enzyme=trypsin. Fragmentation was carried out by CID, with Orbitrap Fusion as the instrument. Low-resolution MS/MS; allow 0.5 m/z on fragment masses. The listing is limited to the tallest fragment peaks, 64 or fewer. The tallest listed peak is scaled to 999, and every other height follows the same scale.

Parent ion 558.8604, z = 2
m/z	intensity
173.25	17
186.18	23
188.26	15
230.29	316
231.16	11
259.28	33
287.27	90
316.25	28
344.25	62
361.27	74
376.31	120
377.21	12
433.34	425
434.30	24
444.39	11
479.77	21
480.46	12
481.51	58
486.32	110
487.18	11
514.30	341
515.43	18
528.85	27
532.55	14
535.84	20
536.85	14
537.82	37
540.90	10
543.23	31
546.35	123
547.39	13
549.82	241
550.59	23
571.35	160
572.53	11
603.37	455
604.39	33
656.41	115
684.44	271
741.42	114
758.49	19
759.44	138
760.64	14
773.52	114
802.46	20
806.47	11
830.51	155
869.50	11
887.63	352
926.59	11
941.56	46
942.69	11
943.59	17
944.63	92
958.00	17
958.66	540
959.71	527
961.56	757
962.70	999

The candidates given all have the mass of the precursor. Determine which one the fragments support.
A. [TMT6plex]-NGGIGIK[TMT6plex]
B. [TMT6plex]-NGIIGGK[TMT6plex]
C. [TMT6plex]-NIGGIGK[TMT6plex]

Chosen: C ([TMT6plex]-NIGGIGK[TMT6plex]).

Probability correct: 95%
Interpreted peaks: {"376.31": "y1", "433.34": "y2", "546.35": "y3", "603.37": "y4", "773.52": "y6", "344.25": "b1", "514.30": "b3", "571.35": "b4", "684.44": "b5", "741.42": "b6", "316.25": "a1", "486.32": "a3", "656.41": "a5", "549.82": "parent-H2O²⁺", "377.21": "y1 13C", "434.30": "y2 13C", "515.43": "b3 13C", "547.39": "y3 13C", "572.53": "b4 13C", "604.39": "y4 13C"}